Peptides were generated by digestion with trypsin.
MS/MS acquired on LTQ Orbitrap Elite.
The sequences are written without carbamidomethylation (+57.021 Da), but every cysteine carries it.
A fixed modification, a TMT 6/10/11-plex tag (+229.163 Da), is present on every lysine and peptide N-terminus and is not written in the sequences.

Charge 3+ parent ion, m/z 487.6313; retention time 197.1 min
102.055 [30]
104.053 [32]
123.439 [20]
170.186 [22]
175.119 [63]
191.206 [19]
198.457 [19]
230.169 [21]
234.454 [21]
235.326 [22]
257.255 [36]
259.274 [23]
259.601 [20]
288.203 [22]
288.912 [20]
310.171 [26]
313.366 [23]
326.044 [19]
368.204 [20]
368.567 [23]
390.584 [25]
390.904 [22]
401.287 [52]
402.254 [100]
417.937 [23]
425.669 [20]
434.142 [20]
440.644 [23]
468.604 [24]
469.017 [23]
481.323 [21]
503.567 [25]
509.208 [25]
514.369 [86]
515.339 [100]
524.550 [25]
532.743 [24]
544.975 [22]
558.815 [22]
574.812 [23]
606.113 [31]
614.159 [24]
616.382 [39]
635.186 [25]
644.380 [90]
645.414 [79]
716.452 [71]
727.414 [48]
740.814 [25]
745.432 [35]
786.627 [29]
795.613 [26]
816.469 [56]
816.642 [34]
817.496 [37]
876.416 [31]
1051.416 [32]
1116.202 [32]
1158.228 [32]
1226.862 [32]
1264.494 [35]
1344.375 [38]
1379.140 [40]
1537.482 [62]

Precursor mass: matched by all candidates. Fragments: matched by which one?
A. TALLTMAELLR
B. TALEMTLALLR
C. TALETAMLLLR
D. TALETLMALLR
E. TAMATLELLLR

Best fit: C

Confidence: 0.90
Explained peaks: 102.055 (Imm-E) | 104.053 (Imm-M) | 175.119 (y1) | 230.169 (whole tag) | 288.203 (y2) | 401.287 (y3) | 402.254 (b2) | 514.369 (y4) | 515.339 (b3) | 644.380 (b4) | 645.414 (y5) | 716.452 (y6) | 727.414 (b5-18) | 745.432 (b5) | 816.469 (b6) | 817.496 (y7)